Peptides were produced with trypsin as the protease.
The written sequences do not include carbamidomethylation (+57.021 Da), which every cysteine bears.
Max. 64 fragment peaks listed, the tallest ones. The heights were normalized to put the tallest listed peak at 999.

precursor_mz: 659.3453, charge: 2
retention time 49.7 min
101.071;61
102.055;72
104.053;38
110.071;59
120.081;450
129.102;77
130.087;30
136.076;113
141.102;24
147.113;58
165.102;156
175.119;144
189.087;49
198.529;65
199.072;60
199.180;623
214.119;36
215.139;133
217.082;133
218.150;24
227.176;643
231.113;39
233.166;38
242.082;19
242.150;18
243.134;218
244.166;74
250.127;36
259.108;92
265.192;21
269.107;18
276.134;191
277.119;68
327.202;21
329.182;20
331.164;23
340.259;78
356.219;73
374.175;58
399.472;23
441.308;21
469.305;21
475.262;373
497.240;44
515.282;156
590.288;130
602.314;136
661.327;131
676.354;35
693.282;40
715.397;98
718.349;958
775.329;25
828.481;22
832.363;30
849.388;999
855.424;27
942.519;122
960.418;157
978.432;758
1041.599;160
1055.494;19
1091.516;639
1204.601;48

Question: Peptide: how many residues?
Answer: The peptide has 12 residues.

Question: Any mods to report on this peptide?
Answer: No modification to report.

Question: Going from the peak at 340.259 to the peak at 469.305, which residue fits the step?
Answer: The observed gap, 129.046, agrees with the residue mass of glutamate (E), 129.043.

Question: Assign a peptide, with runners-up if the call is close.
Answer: LLLEMGADSNVR, almost certain

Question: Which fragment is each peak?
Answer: 849.388 y8; 718.349 y7; 978.432 y9; 227.176 b2; 1091.516 y10; 199.180 a2; 475.262 y4; 243.134 internal-LE; 960.418 y9-18; 175.119 y1; 215.139 internal-LE-28; 661.327 y6; 590.288 y5; 340.259 b3; 356.219 internal-LLE; 102.055 immonium E; 374.175 internal-LEM; 1204.601 y11; 104.053 immonium M; 214.119 internal-NV; 832.363 y8-17; 331.164 y6^2+; 441.308 a4; 469.305 b4

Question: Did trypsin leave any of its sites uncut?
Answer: No, none.

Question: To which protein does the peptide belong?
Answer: ANK_REP_REGION domain-containing protein (A0A5K4F8D2), residues 765 to 776; the same sequence is also encoded elsewhere (other genes: 1).